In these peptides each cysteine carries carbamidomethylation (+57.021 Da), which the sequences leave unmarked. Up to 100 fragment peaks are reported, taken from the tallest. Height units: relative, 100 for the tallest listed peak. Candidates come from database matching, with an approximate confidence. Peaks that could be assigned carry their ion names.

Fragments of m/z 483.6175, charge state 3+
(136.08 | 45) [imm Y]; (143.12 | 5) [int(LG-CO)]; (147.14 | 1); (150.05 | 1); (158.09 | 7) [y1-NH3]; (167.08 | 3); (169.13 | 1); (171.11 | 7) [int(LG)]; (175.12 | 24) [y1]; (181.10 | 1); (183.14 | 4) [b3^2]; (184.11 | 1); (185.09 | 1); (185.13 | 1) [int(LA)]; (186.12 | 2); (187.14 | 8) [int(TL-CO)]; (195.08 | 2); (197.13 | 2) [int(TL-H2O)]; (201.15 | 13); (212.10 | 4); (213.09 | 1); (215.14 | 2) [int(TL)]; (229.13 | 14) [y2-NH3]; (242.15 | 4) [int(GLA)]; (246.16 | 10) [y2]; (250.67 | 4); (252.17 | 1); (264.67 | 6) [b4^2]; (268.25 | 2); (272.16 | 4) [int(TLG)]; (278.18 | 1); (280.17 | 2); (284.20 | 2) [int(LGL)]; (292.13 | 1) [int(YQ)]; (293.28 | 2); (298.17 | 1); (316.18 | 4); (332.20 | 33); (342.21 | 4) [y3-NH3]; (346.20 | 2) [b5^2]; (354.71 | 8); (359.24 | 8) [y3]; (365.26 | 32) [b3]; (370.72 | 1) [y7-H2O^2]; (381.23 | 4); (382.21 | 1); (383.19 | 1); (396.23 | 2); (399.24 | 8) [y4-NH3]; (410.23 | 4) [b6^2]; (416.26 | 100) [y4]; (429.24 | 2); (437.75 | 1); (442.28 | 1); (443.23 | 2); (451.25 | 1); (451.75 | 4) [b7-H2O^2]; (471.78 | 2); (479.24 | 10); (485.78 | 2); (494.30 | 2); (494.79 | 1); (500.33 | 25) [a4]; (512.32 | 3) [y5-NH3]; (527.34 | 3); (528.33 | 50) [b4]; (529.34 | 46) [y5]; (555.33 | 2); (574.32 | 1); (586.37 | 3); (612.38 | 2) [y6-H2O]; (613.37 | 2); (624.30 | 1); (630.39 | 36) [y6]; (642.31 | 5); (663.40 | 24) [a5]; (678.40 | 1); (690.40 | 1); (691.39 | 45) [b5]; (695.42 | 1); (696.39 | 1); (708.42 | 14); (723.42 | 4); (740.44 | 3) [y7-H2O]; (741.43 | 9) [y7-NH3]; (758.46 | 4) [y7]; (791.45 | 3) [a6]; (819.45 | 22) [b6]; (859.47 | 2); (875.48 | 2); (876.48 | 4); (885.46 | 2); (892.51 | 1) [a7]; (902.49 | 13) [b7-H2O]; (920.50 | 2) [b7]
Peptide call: [Dimethyl:2H(4)]-GK[Dimethyl:2H(4)]DYYQTLGLAR
Reliability: probable
Modified residues: a deuterated dimethyl label on the N-terminus and a deuterated dimethyl label on K2; Molecular formula: C66H97[2H]8N17O19; Monoisotopic mass: 1447.8275 Da; Intensity explained: 77%; Cleavages seen: 9 of 11; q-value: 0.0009; Neutral mass: 1447.831 Da; Order taken from the database: G1-D3

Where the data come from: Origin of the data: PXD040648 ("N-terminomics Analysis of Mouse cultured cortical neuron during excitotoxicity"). The sample comes from Mus musculus. Sample details: strain: C57BL/6; material: primary cortical neurons (embryonic, 7 days in vitro); medium: neurobasal medium with B27; extract: N-terminal peptide enrichment (TAILS); fraction: fraction 2. The proteins underwent trypsin digestion. The peptide ions were fragmented by HCD; the mass spectrometer was LTQ Orbitrap.